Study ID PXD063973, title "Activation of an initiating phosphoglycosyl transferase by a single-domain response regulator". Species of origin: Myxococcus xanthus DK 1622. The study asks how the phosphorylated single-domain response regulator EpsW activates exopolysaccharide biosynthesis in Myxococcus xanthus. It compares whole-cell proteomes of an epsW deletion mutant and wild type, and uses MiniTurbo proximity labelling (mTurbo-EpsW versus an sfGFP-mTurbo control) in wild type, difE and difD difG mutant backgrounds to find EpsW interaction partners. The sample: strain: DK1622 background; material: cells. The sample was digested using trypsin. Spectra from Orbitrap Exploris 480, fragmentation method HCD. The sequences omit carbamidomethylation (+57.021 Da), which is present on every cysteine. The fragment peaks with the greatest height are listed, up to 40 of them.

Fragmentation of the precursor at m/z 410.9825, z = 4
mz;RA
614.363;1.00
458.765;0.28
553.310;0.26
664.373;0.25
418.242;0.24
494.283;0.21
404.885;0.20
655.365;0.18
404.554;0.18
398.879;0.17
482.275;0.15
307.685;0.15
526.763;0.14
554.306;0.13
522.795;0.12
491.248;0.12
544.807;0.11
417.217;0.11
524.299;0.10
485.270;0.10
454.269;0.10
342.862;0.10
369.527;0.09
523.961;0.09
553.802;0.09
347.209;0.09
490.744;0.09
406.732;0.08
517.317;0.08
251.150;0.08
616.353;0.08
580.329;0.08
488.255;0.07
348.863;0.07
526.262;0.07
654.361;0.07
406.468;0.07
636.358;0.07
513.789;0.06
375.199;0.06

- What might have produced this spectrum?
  {"AGGKPAATASSKPVAATR": 0.99}

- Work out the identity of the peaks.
  y6 = 614.363 | y9^2 = 458.765 | b7 = 553.310 | y14^2 = 664.373 | y4 = 418.242 | y10^2 = 494.283 | y14-H2O^2 = 655.365 | b6 = 482.275 | y6^2 = 307.685 | y11^2 = 544.807 | y17^3 isotope = 524.299 | y17^3 = 523.961 | b13-H2O^2 = 553.802 | y3 = 347.209 | precursor-NH3^4 = 406.732 | y5 = 517.317 | y12^2 = 580.329 | b8 = 654.361

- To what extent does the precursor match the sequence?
  The calculated m/z comes out at 410.9824, for an error of +0.2 ppm.

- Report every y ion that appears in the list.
  y3, y4, y5, y6, y9, y10, y11, y12, y14 and y17.